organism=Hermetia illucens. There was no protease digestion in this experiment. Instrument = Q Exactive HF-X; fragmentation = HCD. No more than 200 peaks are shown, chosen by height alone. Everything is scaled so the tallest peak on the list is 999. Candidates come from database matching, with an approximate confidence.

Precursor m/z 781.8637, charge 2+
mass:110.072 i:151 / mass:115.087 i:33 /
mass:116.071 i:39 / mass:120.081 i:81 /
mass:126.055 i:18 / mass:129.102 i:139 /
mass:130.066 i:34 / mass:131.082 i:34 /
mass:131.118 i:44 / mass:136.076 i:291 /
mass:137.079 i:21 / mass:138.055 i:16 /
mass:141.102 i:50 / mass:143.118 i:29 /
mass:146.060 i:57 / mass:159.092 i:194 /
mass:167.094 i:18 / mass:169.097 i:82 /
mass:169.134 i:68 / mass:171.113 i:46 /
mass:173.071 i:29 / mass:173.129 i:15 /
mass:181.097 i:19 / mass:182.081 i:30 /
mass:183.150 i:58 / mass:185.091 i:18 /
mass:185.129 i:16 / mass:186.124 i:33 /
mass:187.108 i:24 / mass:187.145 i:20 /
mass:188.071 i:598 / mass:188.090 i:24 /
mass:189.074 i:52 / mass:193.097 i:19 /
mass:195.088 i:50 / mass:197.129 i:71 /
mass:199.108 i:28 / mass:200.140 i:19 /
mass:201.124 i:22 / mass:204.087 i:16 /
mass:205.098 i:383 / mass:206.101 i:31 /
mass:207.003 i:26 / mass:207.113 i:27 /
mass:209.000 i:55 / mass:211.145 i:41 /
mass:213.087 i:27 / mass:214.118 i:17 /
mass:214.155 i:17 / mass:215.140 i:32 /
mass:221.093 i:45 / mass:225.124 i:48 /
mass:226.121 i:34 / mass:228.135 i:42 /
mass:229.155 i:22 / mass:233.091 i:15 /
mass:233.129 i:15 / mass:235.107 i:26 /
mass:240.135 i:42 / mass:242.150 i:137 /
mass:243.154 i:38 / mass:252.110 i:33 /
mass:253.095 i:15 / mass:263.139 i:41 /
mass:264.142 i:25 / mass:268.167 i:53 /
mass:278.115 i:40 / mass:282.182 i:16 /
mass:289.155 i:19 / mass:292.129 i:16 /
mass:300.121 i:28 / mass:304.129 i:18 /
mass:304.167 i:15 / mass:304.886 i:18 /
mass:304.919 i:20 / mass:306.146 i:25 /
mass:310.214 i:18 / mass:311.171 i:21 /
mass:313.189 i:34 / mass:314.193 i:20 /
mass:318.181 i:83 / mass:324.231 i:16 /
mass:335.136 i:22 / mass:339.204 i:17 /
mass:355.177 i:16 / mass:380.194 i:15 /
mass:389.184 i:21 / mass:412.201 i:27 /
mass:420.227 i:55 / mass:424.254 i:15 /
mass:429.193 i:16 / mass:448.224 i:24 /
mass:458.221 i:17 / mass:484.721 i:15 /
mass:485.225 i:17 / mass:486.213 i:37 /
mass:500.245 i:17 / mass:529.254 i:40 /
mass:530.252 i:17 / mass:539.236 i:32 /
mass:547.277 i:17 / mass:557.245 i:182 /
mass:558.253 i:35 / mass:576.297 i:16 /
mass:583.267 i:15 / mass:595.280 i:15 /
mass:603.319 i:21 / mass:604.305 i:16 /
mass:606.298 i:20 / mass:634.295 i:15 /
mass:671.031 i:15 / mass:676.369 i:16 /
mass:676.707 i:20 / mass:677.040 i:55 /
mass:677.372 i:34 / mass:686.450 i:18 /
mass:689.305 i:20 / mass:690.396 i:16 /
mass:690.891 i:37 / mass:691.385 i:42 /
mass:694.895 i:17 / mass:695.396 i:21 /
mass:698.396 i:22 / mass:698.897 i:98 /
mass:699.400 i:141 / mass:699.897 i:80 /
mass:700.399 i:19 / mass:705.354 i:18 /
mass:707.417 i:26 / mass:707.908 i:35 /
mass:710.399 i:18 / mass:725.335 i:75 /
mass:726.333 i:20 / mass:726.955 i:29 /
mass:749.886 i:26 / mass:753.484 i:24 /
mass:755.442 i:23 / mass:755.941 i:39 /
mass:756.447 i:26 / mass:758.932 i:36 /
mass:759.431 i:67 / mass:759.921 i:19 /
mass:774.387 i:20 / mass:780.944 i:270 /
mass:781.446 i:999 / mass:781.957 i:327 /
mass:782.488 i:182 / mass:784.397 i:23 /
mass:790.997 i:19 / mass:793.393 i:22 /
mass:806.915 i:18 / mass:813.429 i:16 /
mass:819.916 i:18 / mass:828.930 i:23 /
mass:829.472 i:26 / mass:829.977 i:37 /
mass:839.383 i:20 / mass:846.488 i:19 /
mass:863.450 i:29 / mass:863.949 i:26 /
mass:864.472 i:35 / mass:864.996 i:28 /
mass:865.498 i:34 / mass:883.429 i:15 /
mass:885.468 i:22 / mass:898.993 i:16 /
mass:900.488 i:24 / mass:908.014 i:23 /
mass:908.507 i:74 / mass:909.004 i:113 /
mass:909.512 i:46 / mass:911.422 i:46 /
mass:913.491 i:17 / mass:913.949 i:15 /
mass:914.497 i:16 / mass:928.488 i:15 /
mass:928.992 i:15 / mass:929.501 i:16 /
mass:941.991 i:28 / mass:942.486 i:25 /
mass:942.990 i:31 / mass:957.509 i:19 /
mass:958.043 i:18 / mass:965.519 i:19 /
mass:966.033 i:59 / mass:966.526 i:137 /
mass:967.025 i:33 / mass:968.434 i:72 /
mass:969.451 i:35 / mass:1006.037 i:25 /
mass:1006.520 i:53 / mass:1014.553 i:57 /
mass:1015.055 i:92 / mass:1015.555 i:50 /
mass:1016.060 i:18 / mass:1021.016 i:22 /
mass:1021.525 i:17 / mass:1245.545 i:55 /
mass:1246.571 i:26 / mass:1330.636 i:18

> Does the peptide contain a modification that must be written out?
No.

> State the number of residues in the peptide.
15 residues.

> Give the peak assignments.
y1: 205.098
y2: 318.181
y5: 595.280
b2: 195.088
b3: 252.110
b5: 486.213
b6: 557.245
b8: 725.335
b9: 911.422
b10: 968.434
b10^2: 484.721
b13: 1245.545
b6-H2O: 539.236
a2: 167.094
a6: 529.254
internal GGL: 228.135
internal AAP: 240.135
internal GYG: 278.115
internal GYA: 292.129
internal YAA: 306.146
internal AAPA: 311.171
internal GYGG: 335.136
internal PAW: 355.177
internal PAWG: 412.201
immonium H: 110.072
immonium Y: 136.076
immonium W: 159.092
immonium Y isotope: 137.079
y1 isotope: 206.101
b10^2 isotope: 485.225
b6 isotope: 558.253
b8 isotope: 726.333

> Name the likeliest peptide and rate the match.
GHGYAAPAWGYGGLW
How sure: 0.99
Other candidates: none found

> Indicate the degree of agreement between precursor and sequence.
We calculate m/z 781.8624, so the error is +1.7 ppm.

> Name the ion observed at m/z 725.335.
The peak at m/z 725.335 is assigned to b8, which represents the first 8 residues (GHGYAAPA), charge 1+.